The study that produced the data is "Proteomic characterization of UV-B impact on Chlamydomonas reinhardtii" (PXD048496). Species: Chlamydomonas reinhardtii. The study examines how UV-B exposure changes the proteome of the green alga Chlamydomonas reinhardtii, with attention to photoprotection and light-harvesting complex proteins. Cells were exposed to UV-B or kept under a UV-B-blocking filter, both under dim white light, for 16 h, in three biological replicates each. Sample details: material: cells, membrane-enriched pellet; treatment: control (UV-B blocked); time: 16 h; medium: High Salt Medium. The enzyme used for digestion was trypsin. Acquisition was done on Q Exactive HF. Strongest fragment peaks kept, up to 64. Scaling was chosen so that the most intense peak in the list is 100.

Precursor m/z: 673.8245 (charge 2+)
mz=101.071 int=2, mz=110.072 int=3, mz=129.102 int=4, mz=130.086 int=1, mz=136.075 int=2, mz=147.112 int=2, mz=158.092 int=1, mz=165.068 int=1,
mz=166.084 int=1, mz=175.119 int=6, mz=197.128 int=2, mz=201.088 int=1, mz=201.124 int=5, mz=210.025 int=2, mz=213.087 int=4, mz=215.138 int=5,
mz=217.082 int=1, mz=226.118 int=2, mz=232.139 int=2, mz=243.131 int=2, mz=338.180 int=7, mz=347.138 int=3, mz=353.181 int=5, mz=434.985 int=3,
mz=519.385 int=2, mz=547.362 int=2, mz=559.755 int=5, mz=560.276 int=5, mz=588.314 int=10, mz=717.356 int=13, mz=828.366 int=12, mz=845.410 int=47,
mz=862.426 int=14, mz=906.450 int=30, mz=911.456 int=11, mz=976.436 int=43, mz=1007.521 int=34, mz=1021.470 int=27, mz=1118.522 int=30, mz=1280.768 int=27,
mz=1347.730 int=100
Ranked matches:
- EIQMQEAEAAAR (99%)
Modifications: none
Mass error: +3.6 ppm
Annotated peaks: {"175.12": "y1", "588.31": "y6", "717.36": "y7", "845.41": "y8", "976.44": "y9", "243.13": "b2", "158.09": "y1-NH3", "353.18": "b3-H2O", "215.14": "a2", "101.07": "immonium Q"}